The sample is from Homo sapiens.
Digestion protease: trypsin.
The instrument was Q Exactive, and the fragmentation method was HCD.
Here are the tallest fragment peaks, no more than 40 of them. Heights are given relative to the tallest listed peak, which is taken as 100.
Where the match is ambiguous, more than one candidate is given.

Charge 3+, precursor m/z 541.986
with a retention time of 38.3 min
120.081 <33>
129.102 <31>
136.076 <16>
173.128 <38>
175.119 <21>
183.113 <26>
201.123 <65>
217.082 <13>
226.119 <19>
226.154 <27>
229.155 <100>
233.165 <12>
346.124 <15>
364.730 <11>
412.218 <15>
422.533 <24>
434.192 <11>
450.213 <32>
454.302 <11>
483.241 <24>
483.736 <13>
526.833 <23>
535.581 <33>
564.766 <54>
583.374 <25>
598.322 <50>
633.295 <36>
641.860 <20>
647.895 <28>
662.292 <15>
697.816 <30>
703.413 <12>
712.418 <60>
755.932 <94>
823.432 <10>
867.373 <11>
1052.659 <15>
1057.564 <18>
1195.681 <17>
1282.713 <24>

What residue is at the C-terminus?
Leucine or isoleucine (L/I)

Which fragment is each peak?
a2: 173.128
b2-H2O: 183.113
b2: 201.123
int SE: 217.082
int KP: 226.154
y2: 229.155
int SEE: 346.124
y4: 454.302
y10++: 526.833
y11++: 583.374
y12++: 647.895
y13-H2O++: 703.413
y13++: 712.418
y14++: 755.932
y10: 1052.659

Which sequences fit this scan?
LSEELSGGRLKPKPI 0.99

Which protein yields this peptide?
Actin-related protein 3 (ACTR3, P61158), residues 349 to 363.

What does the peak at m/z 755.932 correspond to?
The peak at m/z 755.932 belongs to y14++, i.e. the last 14 residues (SEELSGGRLKPKPI), charge 2+.